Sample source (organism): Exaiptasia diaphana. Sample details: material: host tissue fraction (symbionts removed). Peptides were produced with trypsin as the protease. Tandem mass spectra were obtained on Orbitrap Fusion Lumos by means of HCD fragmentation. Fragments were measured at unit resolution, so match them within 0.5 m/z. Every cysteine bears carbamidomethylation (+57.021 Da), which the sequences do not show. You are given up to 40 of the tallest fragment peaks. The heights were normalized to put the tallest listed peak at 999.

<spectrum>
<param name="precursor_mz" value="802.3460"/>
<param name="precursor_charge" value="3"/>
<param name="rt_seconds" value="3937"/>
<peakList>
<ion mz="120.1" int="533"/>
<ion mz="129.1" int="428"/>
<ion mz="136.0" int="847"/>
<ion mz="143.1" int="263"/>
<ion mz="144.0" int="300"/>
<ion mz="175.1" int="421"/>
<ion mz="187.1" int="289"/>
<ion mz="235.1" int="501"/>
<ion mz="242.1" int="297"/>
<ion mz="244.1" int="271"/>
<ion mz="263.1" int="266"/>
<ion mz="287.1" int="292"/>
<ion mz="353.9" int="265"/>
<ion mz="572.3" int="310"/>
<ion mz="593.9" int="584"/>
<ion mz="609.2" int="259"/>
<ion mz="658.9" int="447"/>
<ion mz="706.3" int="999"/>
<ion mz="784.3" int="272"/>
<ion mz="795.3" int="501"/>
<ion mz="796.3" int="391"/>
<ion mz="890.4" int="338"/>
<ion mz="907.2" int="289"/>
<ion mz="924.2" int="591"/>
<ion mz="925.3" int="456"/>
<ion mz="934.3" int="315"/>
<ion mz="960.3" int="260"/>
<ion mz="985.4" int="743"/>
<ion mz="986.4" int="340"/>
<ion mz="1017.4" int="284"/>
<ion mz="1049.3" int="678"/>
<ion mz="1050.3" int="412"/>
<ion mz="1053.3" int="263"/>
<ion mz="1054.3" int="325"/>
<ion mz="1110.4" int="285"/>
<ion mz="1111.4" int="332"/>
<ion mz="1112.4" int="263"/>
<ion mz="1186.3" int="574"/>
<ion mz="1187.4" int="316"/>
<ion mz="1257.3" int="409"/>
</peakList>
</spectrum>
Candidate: NPYRDYDFDAVDTNM(+15.99)FYSR
Confidence: 0.90
Elemental formula: C106H145N27O36S
Monoisotopic mass: 2404.0066 Da
Precursor mass error: +4.0 ppm
Matched intensity: 46%
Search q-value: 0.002
Precursor neutral mass: 2404.016 Da
Matched peaks:
- 175.1: y1
- 572.3: y4
- 287.1: y4²⁺
- 934.3: y7
- 1049.3: y8
- 924.2: b7
- 1186.3: b9
- 593.9: b9²⁺
- 1257.3: b10
- 244.1: y2-H2O
- 907.2: b7-NH3
- 1053.3: b8-H2O
- 1054.3: b8-NH3
- 120.1: F immonium
- 136.0: Y immonium
- 1050.3: y8 iso1
- 1187.4: b9 iso1